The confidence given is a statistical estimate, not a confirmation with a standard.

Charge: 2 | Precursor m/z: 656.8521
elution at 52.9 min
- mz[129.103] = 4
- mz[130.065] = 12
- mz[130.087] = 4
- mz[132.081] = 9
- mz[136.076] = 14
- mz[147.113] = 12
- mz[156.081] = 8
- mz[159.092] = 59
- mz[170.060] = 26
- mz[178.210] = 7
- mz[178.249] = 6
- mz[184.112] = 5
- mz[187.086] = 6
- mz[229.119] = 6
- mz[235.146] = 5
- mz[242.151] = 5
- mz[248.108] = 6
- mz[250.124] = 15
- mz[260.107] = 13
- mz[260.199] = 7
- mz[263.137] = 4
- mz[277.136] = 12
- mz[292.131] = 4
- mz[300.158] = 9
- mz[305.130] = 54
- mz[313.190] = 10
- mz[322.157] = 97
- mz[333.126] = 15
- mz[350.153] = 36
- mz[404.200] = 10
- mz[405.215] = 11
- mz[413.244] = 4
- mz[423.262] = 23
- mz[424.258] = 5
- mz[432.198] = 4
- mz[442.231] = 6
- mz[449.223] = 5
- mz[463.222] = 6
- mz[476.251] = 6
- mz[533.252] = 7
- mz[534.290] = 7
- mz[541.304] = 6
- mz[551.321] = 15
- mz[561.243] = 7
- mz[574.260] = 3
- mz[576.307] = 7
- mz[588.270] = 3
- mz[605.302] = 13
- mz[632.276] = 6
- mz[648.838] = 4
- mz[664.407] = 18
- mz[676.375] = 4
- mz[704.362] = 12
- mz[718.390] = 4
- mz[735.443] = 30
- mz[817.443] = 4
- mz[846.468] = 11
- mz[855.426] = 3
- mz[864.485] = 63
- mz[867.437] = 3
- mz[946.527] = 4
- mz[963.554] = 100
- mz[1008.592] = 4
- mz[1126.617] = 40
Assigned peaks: 147.113 [y(1) +K], 260.199 [y(2) +I], 423.262 [y(3) +Y], 551.321 [y(4) +Q], 664.407 [y(5) +L], 735.443 [y(6) +A], 864.485 [y(7) +E], 963.554 [y(8) +V], 1126.617 [y(9) +Y], 350.153 [b(2) +WY], 449.223 [b(3) +V], 129.103 [y(1)-H2O], 130.087 [y(1)-NH3], 534.290 [y(4)-NH3], 846.468 [y(7)-H2O], 946.527 [y(8)-NH3], 322.157 [a(2)], 229.119 [int. VE], 242.151 [int. LQ], 292.131 [int. QY], 300.158 [int. VEA], 313.190 [int. ALQ], 405.215 [int. LQY], 413.244 [int. VEAL], 442.231 [int. EALQ], 463.222 [int. YVEA], 476.251 [int. ALQY], 136.076 [imm(Y)], 159.092 [imm(W)]
Candidate: WYVEALQYIK (secure, 99%)
Modifications: none; Formula: C65H93N13O16; Mass error: +2.5 ppm; Bonds covered: 9 of 9; Cleavage: one end was not made by the enzyme; Residues whose order the peaks leave open: none

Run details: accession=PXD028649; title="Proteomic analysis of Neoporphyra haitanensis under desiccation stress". The sample was taken from Pyropia haitanensis. The sample: material: thalli; treatment: desiccation to 5% relative water content. Protease for the digest: trypsin. Instrument: Orbitrap Fusion Lumos, HCD.